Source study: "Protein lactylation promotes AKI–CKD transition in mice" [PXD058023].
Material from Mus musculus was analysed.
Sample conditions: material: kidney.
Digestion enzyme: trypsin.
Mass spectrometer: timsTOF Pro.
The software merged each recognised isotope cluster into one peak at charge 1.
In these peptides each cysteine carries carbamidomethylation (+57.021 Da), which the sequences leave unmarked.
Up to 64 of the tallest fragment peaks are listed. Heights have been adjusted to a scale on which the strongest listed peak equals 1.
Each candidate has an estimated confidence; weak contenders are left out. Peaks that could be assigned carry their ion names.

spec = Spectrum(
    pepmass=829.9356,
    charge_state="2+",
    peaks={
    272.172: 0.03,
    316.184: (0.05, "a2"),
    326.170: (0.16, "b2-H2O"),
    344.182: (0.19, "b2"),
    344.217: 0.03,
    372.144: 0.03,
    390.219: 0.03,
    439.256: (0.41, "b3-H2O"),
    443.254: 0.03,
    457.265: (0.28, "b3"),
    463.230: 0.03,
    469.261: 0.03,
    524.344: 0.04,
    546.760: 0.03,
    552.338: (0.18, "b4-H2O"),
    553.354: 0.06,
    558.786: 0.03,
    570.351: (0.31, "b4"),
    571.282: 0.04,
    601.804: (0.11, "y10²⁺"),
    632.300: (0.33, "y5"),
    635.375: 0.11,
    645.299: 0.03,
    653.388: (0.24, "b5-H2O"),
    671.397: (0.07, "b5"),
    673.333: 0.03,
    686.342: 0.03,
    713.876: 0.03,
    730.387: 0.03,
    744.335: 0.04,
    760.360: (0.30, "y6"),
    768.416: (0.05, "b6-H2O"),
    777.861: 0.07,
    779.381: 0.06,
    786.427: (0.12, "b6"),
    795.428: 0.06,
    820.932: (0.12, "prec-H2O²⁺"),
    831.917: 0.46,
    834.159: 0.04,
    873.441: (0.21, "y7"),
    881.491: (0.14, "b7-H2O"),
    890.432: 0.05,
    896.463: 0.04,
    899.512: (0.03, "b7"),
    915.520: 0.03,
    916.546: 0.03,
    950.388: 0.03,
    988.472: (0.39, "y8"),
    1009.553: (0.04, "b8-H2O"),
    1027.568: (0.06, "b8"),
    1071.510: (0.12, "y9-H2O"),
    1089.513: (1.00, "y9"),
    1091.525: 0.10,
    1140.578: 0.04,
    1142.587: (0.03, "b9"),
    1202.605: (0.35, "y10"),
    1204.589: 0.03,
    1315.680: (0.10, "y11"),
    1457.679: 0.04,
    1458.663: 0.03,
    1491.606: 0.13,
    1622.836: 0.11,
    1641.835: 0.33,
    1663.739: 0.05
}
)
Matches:
1) EK[hydroxyisobutyryl]LITDLQDQNQK	90%
Precursor mass error: +2.6 ppm; Matched intensity: 69%; Backbone bonds with an ion: 8 of 12; Source protein: Kinesin-1 heavy chain (Kif5b, Q61768); Protein positions: 727-739